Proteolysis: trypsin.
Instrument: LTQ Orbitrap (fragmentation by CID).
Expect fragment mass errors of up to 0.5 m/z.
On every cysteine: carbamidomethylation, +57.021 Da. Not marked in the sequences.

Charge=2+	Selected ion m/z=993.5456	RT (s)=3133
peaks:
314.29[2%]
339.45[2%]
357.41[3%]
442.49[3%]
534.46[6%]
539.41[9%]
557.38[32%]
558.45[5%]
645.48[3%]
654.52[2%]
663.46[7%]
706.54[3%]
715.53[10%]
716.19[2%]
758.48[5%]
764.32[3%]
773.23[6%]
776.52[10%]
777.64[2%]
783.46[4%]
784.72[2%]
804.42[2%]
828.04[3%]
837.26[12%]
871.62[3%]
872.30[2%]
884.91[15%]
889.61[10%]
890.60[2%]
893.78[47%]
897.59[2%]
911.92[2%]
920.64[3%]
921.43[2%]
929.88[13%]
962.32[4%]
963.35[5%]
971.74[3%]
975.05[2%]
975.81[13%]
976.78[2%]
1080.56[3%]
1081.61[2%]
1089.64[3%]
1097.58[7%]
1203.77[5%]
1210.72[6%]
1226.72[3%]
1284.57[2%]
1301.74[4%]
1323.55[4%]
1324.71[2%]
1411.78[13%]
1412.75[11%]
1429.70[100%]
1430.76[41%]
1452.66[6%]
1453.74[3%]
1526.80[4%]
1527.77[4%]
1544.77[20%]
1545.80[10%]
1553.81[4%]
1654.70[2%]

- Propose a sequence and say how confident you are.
  AEIKDPENTVILETTKGK (prob. 99%)

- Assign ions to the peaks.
  y5+ 534.46
b5-H2O+ 539.41
b5+ 557.38
b5+ isotope 558.45
y6-H2O+ 645.48
b6+ 654.52
y6+ 663.46
y13++ 715.53
y7-H2O+ 758.48
y7+ 776.52
y7+ isotope 777.64
b7+ 783.46
y15++ 837.26
y8-H2O+ 871.62
y8+ 889.61
y8+ isotope 890.60
y16++ 893.78
b8+ 897.59
y9-NH3+ 971.74
b10-NH3+ 1080.56
b10-NH3+ isotope 1081.61
y10+ 1089.64
b10+ 1097.58
y11+ 1203.77
b11+ 1210.72
y13-H2O+ 1411.78
y13-H2O+ isotope 1412.75
y13+ 1429.70
y13+ isotope 1430.76
y14-H2O+ 1526.80
y14-NH3+ 1527.77
y14+ 1544.77
y14+ isotope 1545.80
b14+ 1553.81

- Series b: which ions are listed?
  b5, b6, b7, b8, b10, b11 and b14.